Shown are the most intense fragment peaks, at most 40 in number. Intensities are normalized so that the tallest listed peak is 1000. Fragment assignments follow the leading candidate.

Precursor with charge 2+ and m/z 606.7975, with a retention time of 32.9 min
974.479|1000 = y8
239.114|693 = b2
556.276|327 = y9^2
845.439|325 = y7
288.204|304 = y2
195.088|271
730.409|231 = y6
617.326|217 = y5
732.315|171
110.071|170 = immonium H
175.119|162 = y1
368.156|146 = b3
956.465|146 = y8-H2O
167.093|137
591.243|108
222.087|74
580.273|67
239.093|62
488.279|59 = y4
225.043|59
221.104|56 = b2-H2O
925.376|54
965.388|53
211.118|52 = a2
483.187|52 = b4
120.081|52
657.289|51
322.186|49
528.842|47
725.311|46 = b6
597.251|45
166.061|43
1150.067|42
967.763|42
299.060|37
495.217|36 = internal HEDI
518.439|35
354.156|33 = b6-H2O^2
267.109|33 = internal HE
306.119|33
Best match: THEDIEAQ(deam)IR - 0.99
Modifications: deamidation on Q8; Formula: C50H81N15O20; Calculated mass: 1211.5782 Da; Precursor error: +1.8 ppm; Share of listed intensity explained: 73%; Bond coverage: 8 of 9; Neutral mass: 1211.580 Da

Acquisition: The sample was taken from Homo sapiens. The digesting enzyme was trypsin. The technique used to fragment the peptides was HCD.